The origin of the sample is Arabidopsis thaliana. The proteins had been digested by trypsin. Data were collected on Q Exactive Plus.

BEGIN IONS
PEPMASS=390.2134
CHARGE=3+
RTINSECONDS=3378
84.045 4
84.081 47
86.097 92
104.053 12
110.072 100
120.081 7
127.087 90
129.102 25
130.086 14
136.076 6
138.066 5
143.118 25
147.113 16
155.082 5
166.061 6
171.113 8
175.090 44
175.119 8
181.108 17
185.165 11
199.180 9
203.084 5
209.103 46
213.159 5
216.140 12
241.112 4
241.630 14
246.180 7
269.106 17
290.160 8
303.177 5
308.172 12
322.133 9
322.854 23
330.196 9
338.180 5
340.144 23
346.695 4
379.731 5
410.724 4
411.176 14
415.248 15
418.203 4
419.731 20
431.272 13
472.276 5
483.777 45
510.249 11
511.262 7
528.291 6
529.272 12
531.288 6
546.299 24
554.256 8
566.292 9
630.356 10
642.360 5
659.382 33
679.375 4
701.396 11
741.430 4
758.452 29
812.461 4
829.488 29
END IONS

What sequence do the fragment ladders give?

The precursor ion at m/z 390.2134 carries charge 3+, so its neutral mass is 1167.618 Da.

y fragments, read from the C-terminus, starting with one water and one proton (19.018):
y1 147.113: +128.095 = K
y3 431.272: +284.159 = possibly Q + R
y4 546.299: +115.027 = D
y5 659.382: +113.083 = L/I
y6 758.452: +99.070 = V
y7 829.488: +71.036 = A
What remains between the final y ion and the whole peptide (MH+)? 339.14 = unidentified residues

b series, N-terminal residue first, counted from a proton (1.007):
b2 203.084: +202.077 = possibly A + M, or D + S, or T + T
b3 340.144: +137.060 = H
b4 411.176: +71.032 = A
b5 510.249: +99.073 = V

Combined: <202.077>HAVLD<284.159>K. These steps give only the mass of each gap. Mass does not tell L from I, so L stands for either.

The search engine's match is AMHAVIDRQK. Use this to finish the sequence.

202.077 Da is AM, whose residues add up to 202.078.
284.159 Da is RQ, whose residues add up to 284.160.
Its calculated mass is 1167.618 Da, and the precursor gives 1167.618.

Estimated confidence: 0.99
Assignments: 84.045 [Imm-Q-NH3], 84.081 [Imm-K-NH3], 86.097 [Imm-L/I], 104.053 [Imm-M], 110.072 [Imm-H], 129.102 [y1-H2O], 130.086 [y1-NH3], 143.118 [int(AV-CO)], 147.113 [y1], 171.113 [int(AV)], 175.090 [a2], 181.108 [int(HA-CO)], 185.165 [int(VI-CO)], 203.084 [b2], 209.103 [int(HA)], 213.159 [int(VI)], 216.140 [y3 2+], 241.112 [int(MH-CO)], 269.106 [int(MH)], 308.172 [int(HAV)], 322.133 [b3-H2O], 322.854 [y8 3+], 330.196 [y5 2+], 340.144 [b3], 379.731 [y6 2+], 411.176 [b4], 415.248 [y7 2+], 431.272 [y3], 483.777 [y8 2+], 510.249 [b5], 528.291 [y4-H2O], 529.272 [y4-NH3], 546.299 [y4], 642.360 [y5-NH3], 659.382 [y5], 741.430 [y6-NH3], 758.452 [y6], 812.461 [y7-NH3], 829.488 [y7]